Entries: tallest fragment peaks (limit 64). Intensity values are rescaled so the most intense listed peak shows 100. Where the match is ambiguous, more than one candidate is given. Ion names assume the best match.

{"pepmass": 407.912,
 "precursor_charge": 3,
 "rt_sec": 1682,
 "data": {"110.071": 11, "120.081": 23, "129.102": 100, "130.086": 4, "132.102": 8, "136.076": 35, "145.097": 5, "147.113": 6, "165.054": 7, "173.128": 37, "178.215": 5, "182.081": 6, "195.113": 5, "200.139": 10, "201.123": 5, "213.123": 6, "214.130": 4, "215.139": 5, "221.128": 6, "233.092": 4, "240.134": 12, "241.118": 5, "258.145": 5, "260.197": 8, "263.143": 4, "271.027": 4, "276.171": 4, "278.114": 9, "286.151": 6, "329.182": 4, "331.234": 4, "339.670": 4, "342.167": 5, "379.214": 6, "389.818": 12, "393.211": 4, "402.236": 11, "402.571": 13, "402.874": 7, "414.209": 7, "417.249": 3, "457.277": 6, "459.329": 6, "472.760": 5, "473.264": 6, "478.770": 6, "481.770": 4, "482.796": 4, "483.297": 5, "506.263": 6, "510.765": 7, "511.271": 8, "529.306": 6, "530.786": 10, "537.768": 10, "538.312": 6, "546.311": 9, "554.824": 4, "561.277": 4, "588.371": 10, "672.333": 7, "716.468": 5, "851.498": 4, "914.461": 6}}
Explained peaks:
imm F 120.08
y1 132.10
b2-H2O 240.13
b2-NH3 241.12
b2 258.15
y2 260.20
internal-EKA 329.18
y3 331.23
b3-NH3 342.17
prec-NH3^3+ 402.24
prec-NH3^3+ isotope 402.57
internal-KEKA 457.28
y4 459.33
b8-H2O^2+ 472.76
b8^2+ 481.77
y8^2+ 482.80
b4 506.26
y9-H2O^2+ 538.31
y5 588.37
y6 716.47
Call: KETFKEKAKL, 99%
Monoisotopic mass: 1220.7129 Da; Intensity explained: 26%; Bonds covered: 7 of 9; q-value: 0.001; Protein match: Peroxisomal trans-2-enoyl-CoA reductase (PECR, Q9BY49); Protein positions: 294-303; Precursor neutral mass: 1220.714 Da

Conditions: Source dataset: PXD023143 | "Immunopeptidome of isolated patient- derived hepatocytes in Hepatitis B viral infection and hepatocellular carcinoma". The sample comes from Homo sapiens. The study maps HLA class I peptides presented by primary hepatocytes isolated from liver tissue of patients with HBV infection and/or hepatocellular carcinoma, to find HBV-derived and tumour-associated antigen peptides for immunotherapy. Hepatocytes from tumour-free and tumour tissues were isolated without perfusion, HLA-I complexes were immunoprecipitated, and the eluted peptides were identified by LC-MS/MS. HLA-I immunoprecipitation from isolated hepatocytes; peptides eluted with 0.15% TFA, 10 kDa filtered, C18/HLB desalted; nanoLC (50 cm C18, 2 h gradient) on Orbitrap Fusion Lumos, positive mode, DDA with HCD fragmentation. Recorded for this sample: extract: HLA-I bound peptides (immunoprecipitation). The spectra come from peptides that were not subjected to protease digestion. Data were collected with HCD fragmentation on Orbitrap Fusion Lumos.